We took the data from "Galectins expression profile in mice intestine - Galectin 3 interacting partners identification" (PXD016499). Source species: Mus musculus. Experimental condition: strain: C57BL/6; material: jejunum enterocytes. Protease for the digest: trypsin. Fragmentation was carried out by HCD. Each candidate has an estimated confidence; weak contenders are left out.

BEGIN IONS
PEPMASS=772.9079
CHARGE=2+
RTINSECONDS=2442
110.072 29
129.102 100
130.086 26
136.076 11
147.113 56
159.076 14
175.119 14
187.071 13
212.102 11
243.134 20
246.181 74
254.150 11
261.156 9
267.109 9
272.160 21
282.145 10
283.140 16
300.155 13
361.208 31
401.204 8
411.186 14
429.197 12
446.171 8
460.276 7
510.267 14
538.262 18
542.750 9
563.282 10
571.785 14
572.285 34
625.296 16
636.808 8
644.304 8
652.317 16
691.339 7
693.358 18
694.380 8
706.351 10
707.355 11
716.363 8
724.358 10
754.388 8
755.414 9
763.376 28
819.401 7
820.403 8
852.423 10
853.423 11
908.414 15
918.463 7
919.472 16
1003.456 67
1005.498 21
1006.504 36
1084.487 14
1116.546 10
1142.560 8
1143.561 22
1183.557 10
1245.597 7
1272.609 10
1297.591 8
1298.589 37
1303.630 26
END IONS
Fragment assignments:
129.102: y1-H2O
147.113: y1
130.086: y1-NH3
1303.630: y11
538.262: y9-NH3++
652.317: y11++
908.414: y7
136.076: imm Y
707.355: y12-H2O++
261.156: y2
716.363: y12++
644.304: y5
691.339: b12-NH3++
Potential peptides:
* IKPNAITYGYYNK [99%]
Chemical formula: C73H109N17O20 | Calculated mass: 1543.8035 Da | Precursor mass error: -1.4 ppm | Matched intensity: 27% | Backbone bonds with an ion: 6 of 12 | Taxon: Mus musculus | Neutral mass: 1543.801 Da | Residues the ladder does not order: P3-I6, T7-Y8, G9-Y11
Probably mixed in: SALEHSVQC[Carbamidomethyl]AVDVK (2+), giving b2 159.076, y2 246.181, b3 272.160, y3 361.208, b4 401.204, y4 460.276, b6 625.296, b7 724.358, y7 819.401, b8 852.423, y9 1005.498, y10 1142.560, b12 1297.591